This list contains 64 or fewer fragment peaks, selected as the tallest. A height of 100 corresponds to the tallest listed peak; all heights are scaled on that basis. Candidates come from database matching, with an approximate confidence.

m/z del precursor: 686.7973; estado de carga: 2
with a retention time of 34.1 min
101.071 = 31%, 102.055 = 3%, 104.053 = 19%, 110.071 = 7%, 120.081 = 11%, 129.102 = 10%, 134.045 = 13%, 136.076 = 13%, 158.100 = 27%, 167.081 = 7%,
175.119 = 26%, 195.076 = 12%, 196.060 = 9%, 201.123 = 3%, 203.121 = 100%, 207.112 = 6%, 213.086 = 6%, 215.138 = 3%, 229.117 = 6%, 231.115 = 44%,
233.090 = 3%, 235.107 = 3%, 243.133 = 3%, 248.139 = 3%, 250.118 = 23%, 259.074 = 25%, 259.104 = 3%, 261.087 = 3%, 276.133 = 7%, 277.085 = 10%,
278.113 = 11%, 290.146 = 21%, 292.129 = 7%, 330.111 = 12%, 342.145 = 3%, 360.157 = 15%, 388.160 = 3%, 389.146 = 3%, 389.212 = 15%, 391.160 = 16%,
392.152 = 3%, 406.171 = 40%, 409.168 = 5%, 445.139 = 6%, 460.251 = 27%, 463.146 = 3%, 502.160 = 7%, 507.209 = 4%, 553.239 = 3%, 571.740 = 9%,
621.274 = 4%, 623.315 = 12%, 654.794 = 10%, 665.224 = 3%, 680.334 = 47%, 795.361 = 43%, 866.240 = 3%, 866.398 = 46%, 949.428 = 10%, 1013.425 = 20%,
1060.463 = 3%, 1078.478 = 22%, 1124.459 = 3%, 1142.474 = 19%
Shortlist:
1. MVEM[Oxidation]ADGYAVDR [confident]
Modified residues: oxidation on M4
Molecular formula: C56H89N15O21S2
Monoisotopic mass: 1371.5799 Da
Error: +0.1 ppm
From protein: Heterogeneous nuclear ribonucleoprotein L (HNRNPL, P14866)
Protein's organism: Homo sapiens
Neutral mass: 1371.580 Da
Peak identities: [(175.119, "y1"), (290.146, "y2"), (389.212, "y3"), (460.251, "y4"), (623.315, "y5"), (680.334, "y6"), (795.361, "y7"), (866.398, "y8"), (1013.425, "y9"), (1142.474, "y10"), (571.740, "y10²⁺"), (621.274, "y11²⁺"), (231.115, "b2"), (360.157, "b3"), (949.428, "y9-CH4SO"), (1078.478, "y10-CH4SO"), (1124.459, "y10-H2O"), (342.145, "b3-H2O"), (203.121, "a2"), (654.794, "precursor-CH4SO²⁺"), (201.123, "internal VE-CO"), (207.112, "internal YA-CO"), (229.117, "internal VE"), (235.107, "internal YA"), (259.074, "internal EM[Oxidation]-H2O"), (277.085, "internal EM[Oxidation]"), (292.129, "internal GYA"), (463.146, "internal EM[Oxidation]AD"), (102.055, "imm. E"), (104.053, "imm. M"), (136.076, "imm. Y")]

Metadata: Sample organism: Homo sapiens. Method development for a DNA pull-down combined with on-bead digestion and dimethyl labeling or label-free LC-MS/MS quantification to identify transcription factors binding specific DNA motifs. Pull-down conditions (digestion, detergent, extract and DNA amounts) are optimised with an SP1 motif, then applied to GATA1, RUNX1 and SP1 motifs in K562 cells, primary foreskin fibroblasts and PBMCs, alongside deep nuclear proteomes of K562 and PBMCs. Sample conditions: strain: K562; treatment: none (nuclear proteome); extract: nuclear extract, FASP digest; method: label-free, SAX fractionation; fraction: SAX pH 5. Acquired with HCD fragmentation.